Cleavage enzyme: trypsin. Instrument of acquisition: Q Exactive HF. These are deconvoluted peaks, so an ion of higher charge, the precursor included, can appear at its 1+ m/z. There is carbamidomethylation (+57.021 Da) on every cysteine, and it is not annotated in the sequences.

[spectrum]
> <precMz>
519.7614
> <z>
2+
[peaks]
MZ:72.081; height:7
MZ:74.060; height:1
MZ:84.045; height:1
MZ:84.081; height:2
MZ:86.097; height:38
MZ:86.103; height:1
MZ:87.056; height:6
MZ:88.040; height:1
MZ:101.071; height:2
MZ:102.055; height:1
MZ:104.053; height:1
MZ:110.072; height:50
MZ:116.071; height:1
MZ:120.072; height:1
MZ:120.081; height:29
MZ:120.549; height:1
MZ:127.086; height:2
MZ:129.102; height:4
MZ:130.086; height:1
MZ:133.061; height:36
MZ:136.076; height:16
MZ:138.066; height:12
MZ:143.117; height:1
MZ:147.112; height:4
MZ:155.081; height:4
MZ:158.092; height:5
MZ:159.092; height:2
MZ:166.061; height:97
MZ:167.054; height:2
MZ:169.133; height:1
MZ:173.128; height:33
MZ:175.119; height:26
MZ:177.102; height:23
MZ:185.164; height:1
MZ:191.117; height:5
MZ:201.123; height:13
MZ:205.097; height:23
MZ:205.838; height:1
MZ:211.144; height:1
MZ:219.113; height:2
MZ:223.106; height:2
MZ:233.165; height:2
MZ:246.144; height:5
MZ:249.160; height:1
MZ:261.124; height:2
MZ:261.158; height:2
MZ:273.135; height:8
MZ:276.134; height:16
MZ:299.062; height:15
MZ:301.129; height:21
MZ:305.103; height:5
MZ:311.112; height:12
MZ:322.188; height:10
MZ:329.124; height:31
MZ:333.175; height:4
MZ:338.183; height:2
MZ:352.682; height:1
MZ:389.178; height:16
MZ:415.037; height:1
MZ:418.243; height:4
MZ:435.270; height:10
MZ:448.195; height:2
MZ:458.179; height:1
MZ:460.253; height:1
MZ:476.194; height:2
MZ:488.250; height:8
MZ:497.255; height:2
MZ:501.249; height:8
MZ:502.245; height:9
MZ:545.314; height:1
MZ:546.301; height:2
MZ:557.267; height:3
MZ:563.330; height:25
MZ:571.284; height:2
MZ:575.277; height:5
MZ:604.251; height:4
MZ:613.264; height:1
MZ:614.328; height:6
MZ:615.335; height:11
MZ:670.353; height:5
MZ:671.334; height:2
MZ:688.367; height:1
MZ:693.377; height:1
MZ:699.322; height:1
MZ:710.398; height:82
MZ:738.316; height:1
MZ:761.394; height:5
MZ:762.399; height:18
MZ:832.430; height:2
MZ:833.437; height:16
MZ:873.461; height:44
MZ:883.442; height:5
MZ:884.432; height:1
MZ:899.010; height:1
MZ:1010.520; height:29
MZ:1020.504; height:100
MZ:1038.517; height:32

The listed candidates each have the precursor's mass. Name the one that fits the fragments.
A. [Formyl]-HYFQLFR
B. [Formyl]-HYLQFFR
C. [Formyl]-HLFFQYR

[Formyl]-HYFQLFR, labeled A. The b and y ions that match come to 10 for A, 6 for B and 4 for C.

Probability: 0.90
Annotated peaks:
175.119  y1
322.188  y2
435.270  y3
563.330  y4
710.398  y5
873.461  y6
166.061  b1
329.124  b2
476.194  b3
604.251  b4
158.092  y1-17
418.243  y3-17
546.301  y4-17
693.377  y5-17
311.112  b2-18
458.179  b3-18
699.322  b5-18
138.066  a1
301.129  a2
448.195  a3
1038.517  precursor
233.165  int. LF-28
261.158  int. LF
276.134  int. FQ
84.045  Q-17 immonium
86.097  L/I immonium
101.071  Q immonium
110.072  H immonium
120.081  F immonium
136.076  Y immonium